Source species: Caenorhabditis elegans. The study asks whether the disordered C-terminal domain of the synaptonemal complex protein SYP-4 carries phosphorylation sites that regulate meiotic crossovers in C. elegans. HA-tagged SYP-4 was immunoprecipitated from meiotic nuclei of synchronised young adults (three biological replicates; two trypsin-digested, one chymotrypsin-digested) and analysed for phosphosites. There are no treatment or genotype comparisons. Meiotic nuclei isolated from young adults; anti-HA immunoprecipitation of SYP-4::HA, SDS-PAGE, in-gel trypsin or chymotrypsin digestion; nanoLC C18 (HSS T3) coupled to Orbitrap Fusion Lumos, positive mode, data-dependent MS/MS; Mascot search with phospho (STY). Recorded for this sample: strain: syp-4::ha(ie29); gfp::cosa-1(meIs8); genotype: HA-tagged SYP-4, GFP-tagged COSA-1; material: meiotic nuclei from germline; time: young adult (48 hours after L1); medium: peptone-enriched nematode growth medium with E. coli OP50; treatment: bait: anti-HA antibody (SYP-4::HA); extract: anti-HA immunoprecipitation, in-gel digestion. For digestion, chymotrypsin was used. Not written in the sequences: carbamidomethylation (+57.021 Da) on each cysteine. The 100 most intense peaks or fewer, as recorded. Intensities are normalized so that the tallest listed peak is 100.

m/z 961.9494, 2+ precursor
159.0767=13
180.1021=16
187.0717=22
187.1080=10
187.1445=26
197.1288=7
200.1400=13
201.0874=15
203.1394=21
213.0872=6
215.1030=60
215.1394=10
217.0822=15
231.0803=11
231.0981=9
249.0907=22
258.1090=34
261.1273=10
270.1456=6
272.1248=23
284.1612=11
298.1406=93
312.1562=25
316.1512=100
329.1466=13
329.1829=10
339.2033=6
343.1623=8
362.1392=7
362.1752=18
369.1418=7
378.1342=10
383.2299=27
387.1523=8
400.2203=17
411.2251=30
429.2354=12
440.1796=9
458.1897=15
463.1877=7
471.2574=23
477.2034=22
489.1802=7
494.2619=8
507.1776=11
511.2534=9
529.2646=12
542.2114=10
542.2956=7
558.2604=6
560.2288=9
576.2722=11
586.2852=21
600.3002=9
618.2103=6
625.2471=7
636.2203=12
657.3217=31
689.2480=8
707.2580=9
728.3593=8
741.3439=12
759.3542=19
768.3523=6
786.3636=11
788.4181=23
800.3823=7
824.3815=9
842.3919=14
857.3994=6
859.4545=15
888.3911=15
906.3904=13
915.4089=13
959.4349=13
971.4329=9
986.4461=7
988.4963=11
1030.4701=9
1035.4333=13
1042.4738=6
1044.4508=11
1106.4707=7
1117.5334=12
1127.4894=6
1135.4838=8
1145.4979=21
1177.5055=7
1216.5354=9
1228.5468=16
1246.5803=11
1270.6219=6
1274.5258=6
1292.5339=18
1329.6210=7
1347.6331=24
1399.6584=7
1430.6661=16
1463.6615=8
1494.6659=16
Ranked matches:
1. VDTIM[Oxidation]TEEEAKAEAADAL: 0.99
Formula: C79H131N19O34S
Precursor mass error: +0.8 ppm
Intensity explained: 47%
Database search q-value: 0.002
Residues the ladder does not order: V1-D2, K11-E13, A14-D16, A17-L18
Matched peaks:
  316.1512 b(3)
  298.1406 b(3)-H2O
  215.1030 b(2)
  258.1090 int. AAD
  411.2251 b(4)-H2O
  1347.6331 y(13)
  272.1248 int. AEA
  788.4181 y(8)
  477.2034 int. DTIM[Oxidation]
  203.1394 y(2)
  362.1752 int. TIM[Oxidation]
  400.2203 int. EAKA
  1494.6659 y(14)
  1430.6661 y(14)-CH4SO
  859.4545 y(9)
  329.1466 int. AADA
  429.2354 b(4)
  1117.5334 y(11)
  576.2722 b(5)
  988.4963 y(10)
  1246.5803 y(12)
  507.1776 int. M[Oxidation]TEE
  187.1080 a(2)
  329.1829 int. EAK
  378.1342 int. M[Oxidation]TE
  1463.6615 b(13)
  343.1623 int. AEAA
  1135.4838 b(10)
  387.1523 int. EAAD
  1399.6584 b(13)-CH4SO
  489.1802 int. TEEE
  1329.6210 y(13)-H2O
  1270.6219 b(12)-CH4SO
  558.2604 b(5)-H2O